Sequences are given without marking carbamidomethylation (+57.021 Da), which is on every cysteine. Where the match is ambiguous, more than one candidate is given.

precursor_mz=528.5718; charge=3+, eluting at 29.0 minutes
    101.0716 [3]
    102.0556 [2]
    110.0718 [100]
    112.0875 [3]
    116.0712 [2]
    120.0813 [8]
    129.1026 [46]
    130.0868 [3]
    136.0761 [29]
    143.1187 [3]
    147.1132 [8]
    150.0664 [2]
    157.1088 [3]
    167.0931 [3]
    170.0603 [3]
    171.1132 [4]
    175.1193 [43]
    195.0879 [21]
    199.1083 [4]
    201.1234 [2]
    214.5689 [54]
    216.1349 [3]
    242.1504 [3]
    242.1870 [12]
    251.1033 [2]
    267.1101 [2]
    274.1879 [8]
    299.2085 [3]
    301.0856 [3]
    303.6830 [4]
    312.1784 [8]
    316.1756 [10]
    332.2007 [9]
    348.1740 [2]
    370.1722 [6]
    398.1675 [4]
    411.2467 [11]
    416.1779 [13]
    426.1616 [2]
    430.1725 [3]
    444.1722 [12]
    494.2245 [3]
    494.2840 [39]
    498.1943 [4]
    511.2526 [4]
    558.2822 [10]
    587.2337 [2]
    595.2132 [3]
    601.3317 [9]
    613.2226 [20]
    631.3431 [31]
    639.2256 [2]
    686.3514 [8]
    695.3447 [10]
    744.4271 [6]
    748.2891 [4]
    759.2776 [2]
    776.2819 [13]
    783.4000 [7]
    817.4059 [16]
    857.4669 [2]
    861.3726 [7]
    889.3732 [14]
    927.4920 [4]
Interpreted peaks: 175.12 y1 +R; 312.18 y2 +H; 411.25 y3 +V; 558.28 y4 +M[+15.9949]; 695.34 y5 +H; 348.17 y5^2; 195.09 b2 +HG; 498.19 b5 +SSE; 613.22 b6 +D; 776.28 b7 +Y; 889.37 b8 +L; 587.23 b10^2 +HM[+15.9949]; 157.11 y1-18; 494.28 y4-64; 631.34 y5-64; 316.18 y5-64^2; 744.43 y6-64; 595.21 b6-18; 167.09 a2; 748.29 a7; 861.37 a8; 102.06 Imm-E; 110.07 Imm-H; 112.09 Imm-R-17; 136.08 Imm-Y
Ranking:
  HGSSEDYLHM[+15.9949]VHR | firm
Modifications: oxidation on M10 | Formula: C66H98N22O22S | Intensity explained: 58% | Bond coverage: 9 of 12 | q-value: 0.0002 | Taxon: Homo sapiens | Measured neutral mass: 1582.694 Da

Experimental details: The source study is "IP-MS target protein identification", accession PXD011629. Experimental condition: material: SDS-PAGE gel band of immunoprecipitate; treatment: immunoprecipitation with monoclonal antibody; extract: antibody pull-down, in-gel digest. Peptides were produced with trypsin as the protease. The method of fragmentation was HCD.